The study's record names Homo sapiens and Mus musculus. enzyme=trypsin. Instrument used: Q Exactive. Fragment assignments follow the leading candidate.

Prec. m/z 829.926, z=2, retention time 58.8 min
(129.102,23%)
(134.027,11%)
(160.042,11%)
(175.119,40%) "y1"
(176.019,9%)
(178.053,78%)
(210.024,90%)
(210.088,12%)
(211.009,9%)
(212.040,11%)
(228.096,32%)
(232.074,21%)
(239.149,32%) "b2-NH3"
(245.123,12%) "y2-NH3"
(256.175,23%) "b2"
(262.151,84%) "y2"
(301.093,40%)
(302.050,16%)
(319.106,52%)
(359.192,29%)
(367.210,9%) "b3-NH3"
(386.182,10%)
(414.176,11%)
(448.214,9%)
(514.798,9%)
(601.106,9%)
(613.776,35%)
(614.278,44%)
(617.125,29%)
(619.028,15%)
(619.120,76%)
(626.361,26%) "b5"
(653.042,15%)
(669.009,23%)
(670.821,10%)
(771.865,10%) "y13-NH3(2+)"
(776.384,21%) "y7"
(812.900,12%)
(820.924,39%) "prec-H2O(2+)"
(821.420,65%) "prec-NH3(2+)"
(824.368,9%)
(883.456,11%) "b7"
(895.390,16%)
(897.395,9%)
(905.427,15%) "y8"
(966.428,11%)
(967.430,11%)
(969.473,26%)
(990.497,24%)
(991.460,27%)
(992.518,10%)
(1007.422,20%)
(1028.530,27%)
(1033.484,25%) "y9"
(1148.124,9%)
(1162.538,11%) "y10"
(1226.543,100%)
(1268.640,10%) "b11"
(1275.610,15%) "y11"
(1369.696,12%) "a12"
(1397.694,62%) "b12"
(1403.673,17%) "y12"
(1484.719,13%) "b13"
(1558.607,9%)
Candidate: VRQLEQENASLESR, probability 99%
PTMs: none
Formula: C67H115N23O26
Calculated monoisotopic mass: 1657.8384 Da
Bond coverage: 9 of 13
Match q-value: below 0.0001
Order not shown by the fragments: V1-R2, N8-L11